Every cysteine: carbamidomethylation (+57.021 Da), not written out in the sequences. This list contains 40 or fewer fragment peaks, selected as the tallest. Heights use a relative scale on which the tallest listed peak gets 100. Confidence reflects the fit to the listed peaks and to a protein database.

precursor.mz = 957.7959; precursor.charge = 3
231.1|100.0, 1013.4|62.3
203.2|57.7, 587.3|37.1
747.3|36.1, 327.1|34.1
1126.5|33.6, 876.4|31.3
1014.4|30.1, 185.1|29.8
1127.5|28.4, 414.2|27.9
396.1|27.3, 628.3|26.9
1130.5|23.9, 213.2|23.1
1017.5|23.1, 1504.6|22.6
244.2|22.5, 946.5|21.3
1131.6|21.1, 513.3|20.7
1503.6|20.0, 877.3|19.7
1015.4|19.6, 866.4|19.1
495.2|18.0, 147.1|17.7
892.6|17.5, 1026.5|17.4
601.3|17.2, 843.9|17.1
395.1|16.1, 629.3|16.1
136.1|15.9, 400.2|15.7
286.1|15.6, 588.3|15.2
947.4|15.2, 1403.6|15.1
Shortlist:
  TELPDNSVDAVNITYLLHECPDEVK, 90%
Formula: C124H195N31O45S
Protein: Methyltransferase type 11 (Tery_4441, Q10WE6)
Organism: Trichodesmium erythraeum
Precursor neutral mass: 2870.366 Da
Matched peaks:
147.1: y1
587.3: y5
747.3: y6
876.4: y7
1013.4: y8
1126.5: y9
1503.6: y12
866.4: y14++
231.1: b2
628.3: b12++
213.2: b2-H2O
203.2: a2
136.1: Imm-Y
588.3: y5 iso1
877.3: y7 iso1
1014.4: y8 iso1
1127.5: y9 iso1
1504.6: y12 iso1

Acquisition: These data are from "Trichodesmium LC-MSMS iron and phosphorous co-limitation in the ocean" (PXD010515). The sample under study is from Trichodesmium erythraeum IMS101. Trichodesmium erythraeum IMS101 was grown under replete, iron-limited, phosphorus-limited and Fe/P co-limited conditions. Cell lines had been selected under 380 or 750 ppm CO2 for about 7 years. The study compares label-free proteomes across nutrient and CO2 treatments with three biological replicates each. The proteins had been digested by trypsin. Acquisition instrument: Orbitrap Fusion. Fragment m/z values are accurate only to about 0.5.